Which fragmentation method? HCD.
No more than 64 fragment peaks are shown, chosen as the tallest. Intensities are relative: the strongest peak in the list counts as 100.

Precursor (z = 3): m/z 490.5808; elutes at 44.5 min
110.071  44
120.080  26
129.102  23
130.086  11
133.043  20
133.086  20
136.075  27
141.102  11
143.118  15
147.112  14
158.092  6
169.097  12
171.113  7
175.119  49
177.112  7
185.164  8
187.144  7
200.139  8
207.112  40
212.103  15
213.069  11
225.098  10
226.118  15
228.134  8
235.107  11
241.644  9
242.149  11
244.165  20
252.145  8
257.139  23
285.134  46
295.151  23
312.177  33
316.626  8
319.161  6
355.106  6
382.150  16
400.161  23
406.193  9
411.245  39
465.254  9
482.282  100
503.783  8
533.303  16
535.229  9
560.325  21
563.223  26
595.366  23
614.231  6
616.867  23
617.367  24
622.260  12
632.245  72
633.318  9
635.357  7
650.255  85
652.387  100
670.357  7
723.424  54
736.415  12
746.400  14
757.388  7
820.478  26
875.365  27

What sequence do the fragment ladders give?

The precursor ion (m/z 490.5808, charge 3+) has a neutral mass of 1468.721 Da.

y ladder, read from the C-terminal end, beginning with water plus a proton (19.018):
y1 175.119: +156.101 = R
y2 312.177: +137.058 = H
y3 411.245: +99.068 = V
y4 482.282: +71.037 = A
y5 595.366: +113.084 = L/I
y6 652.387: +57.021 = G
y7 723.424: +71.037 = A
y8 820.478: +97.054 = P
From the final y ion to the full peptide (MH+): 649.25 = a gap of unknown composition

The b ladder begins at 1.007 (a proton) and is read from the N-terminus:
b2 285.134: +284.127 = possibly F + H (order not shown)
b3 400.161: +115.027 = D
b4 563.223: +163.062 = Y
b5 650.255: +87.032 = S
b 875.365: +225.110 = possibly P + Q (order not shown)

From these steps alone: [gap 284.127]DYSPAGLAVHR. Read L as L or I.

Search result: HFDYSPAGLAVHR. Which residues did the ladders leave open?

HF accounts for the 284.127 gap (calc. 284.127).
Its calculated mass is 1468.721 Da, and the precursor gives 1468.721.

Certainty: confident, 99%
Labelled peaks:
m/z 110.07: imm. H
m/z 120.08: imm. F
m/z 136.08: imm. Y
m/z 141.10: int PA-CO
m/z 143.12: int GL-CO
m/z 158.09: y1-NH3
m/z 169.10: int PA
m/z 171.11: int GL
m/z 175.12: y1
m/z 226.12: int PAG
m/z 241.64: y4++
m/z 242.15: int AGL
m/z 257.14: a2
m/z 285.13: b2
m/z 295.15: y2-NH3
m/z 312.18: y2
m/z 316.63: b5-H2O++
m/z 382.15: b3-H2O
m/z 400.16: b3
m/z 411.25: y3
m/z 465.25: y4-NH3
m/z 482.28: y4
m/z 535.23: a4
m/z 563.22: b4
m/z 595.37: y5
m/z 622.26: a5
m/z 632.25: b5-H2O
m/z 635.36: y6-NH3
m/z 650.26: b5
m/z 652.39: y6
m/z 723.42: y7
m/z 820.48: y8
m/z 875.37: b8